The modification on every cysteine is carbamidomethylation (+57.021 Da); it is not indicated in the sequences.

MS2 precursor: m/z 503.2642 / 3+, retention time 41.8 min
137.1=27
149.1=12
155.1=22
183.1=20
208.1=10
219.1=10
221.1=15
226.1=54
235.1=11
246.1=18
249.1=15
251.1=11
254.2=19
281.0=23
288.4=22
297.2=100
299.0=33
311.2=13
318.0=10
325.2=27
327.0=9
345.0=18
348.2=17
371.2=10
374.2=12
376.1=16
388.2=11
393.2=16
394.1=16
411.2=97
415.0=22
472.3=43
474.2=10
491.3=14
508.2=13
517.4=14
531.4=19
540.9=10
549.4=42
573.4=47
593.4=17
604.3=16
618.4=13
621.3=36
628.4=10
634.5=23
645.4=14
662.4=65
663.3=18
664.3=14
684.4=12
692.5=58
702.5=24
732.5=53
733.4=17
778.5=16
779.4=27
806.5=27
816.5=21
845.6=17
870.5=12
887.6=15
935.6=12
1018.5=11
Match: CLHPLANETFVAK[Label:13C(6)15N(2)]
Confidence: firm, 99%
Close rivals: none
Modified residues: a heavy SILAC label on K13
Chemical formula: C61[13C]6H106N16[15N]2O19S
Theoretical neutral mass: 1506.7744 Da
Precursor mass error: -2.4 ppm
Bonds covered: 10 of 12
From protein: Four and a half LIM domains protein 1 (FHL1, Q13642)
Residues: 71-83
Explained peaks: 155.1 y1 +K[Label:13C(6)15N(2)]; 226.1 y2 +A; 325.2 y3 +V; 472.3 y4 +F; 573.4 y5 +T; 702.5 y6 +E; 816.5 y7 +N; 887.6 y8 +A; 549.4 y10^2+ +PL; 411.2 b3 +CLH; 508.2 b4 +P; 621.3 b5 +L; 311.2 b5^2+; 692.5 b6 +A; 806.5 b7 +N; 935.6 b8 +E; 393.2 b3-18; 246.1 a2

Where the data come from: The sample was prepared from Homo sapiens. SILAC-labelled HEK293 Flp-In T-REx cells, siRNA knockdown for 72 h, equal lysate amounts mixed, urea lysis, reduction/alkylation, tryptic in-solution digestion; Vanquish Neo UHPLC coupled to Orbitrap Ascend Tribrid. Recorded for this sample: strain: HEK293 Flp-In T-REx; material: whole cell lysate; medium: SILAC DMEM high glucose with 10% dialyzed FBS; time: 72 h after siRNA transfection; silac mix: TRABD siRNA versus non-targeting siRNA. Proteolysis was carried out with trypsin. Instrument: Orbitrap Ascend, HCD. MS2 resolution: low (0.5 m/z tolerance).